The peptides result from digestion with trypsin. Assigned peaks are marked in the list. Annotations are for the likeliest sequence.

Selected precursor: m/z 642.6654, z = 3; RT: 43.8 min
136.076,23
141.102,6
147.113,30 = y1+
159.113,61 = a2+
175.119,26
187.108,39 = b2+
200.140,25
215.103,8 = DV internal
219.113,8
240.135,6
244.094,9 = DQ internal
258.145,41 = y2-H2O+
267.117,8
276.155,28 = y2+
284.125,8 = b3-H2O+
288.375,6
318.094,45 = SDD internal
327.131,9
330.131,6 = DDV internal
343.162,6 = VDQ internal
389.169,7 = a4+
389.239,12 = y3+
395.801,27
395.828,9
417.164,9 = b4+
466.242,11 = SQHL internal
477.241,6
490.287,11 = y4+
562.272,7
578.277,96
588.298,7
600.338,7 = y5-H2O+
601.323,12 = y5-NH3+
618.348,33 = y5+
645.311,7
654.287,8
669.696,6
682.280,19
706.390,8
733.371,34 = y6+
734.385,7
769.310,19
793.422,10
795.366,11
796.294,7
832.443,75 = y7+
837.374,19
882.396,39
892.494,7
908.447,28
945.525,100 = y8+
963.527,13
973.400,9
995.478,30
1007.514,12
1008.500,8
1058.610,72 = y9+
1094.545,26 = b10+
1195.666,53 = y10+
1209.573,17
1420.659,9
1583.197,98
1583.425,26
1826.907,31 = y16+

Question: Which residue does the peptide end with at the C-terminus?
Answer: Lysine, symbol K.

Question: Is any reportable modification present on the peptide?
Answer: Nope.

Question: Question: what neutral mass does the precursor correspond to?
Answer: Evaluating 3 × (m/z − 1.00728) gives 1924.974 Da.

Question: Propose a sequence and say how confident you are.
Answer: VSDDVSQHLIVDQTIEK
Assignment confidence: 99%
Other possibilities: nothing close